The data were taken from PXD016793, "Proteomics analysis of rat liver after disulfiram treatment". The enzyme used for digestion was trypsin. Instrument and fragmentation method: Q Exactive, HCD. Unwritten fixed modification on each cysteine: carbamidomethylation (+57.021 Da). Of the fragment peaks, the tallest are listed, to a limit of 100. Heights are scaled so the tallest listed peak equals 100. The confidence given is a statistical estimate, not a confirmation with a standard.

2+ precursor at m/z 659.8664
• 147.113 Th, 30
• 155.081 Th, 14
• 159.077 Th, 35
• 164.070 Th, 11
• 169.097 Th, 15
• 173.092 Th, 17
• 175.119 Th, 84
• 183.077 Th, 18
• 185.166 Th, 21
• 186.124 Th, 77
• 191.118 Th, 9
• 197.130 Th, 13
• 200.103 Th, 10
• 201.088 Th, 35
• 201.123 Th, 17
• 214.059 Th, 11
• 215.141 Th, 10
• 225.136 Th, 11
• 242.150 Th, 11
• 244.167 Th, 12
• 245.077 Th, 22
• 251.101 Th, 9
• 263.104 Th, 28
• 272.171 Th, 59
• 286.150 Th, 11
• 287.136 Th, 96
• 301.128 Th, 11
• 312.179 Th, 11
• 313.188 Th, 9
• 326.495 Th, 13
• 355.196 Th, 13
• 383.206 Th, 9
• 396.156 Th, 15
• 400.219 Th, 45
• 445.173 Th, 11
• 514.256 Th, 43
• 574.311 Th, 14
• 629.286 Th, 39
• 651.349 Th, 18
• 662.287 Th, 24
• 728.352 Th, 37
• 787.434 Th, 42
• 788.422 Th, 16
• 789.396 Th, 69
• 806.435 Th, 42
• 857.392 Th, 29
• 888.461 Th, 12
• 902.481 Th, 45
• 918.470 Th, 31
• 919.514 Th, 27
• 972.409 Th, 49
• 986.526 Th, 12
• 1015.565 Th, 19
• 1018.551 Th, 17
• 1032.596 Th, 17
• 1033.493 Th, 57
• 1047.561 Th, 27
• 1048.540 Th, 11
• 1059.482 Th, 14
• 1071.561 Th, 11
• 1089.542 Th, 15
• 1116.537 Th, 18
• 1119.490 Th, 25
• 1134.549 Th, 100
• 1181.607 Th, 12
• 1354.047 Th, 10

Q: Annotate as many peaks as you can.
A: 175.119 is y1 +R, 272.171 is y2 +P, 806.435 is y6, 919.514 is y7 +L, 1032.596 is y8 +L, 159.077 is b2 +SA, 287.136 is b3 +Q, 400.219 is b4 +L, 1047.561 is b9, 574.311 is y4-NH3, 788.422 is y6-H2O, 789.396 is y6-NH3, 902.481 is y7-NH3, 1015.565 is y8-NH3, 651.349 is precursor-NH3²⁺, 313.188 is internal-AQL

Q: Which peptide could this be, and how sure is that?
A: SAQLLSQYRPR
Conf.: 0.99
Likely co-fragmented peptide: GKTDMEEIIQR, charge 2, m/z 660.33; its peaks: 186.124 is b2, 662.287 is b6, 787.434 is y6, 918.470 is y7, 1033.493 is y8, 1134.549 is y9